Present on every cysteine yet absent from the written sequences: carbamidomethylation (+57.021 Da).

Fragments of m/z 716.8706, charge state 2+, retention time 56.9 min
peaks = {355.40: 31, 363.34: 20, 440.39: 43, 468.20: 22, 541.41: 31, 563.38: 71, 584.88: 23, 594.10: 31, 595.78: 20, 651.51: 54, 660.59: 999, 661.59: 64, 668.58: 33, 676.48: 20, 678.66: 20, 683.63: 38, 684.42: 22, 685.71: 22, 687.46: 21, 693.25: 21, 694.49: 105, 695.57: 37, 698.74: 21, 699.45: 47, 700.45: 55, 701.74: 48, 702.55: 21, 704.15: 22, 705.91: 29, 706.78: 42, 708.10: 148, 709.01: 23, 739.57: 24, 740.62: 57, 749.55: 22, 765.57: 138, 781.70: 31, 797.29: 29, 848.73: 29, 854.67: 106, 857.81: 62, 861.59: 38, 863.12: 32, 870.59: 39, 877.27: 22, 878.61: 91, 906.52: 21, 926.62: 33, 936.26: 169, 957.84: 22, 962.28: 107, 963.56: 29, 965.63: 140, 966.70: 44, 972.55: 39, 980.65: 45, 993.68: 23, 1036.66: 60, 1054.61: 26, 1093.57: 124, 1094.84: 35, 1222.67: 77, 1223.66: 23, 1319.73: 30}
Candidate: IPEGASLAMSLTDK
Confidence: very high
Mods: none
Chemical formula: C61H105N15O22S
Explained intensity: 58%
Backbone bonds with an ion: 10 of 13
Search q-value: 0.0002
Source protein: Plexin-D1 (Plxnd1, Q3UH93)
Residues: 1644-1657
Species: Mus musculus
Measured neutral mass: 1431.727 Da
Order not fixed by the main ion series: S10-L11, T12-K14
Fragment annotation: y3 363.34, a5 440.39, y5 563.38, y13++ 660.59, b7 668.58, y6-H2O 676.48, y6 694.49, y6 13C 695.57, prec-H2O++ 708.10, b8 739.57, y7 765.57, y8-NH3 861.59, b9 870.59, y8 878.61, y9 965.63, y9 13C 966.70, y10 1036.66, y11 1093.57, y12 1222.67, y12 13C 1223.66, y13 1319.73

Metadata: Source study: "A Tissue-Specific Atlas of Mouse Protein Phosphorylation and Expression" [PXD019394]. Taxonomy: Mus musculus. Sample details: run type: fraction series; material: brain; extract: whole proteome, in-gel tryptic digest; fraction: 2. The proteins had been digested by trypsin. Note that the data were acquired on LTQ Orbitrap with CID fragmentation. MS2 resolution: low (0.5 m/z tolerance).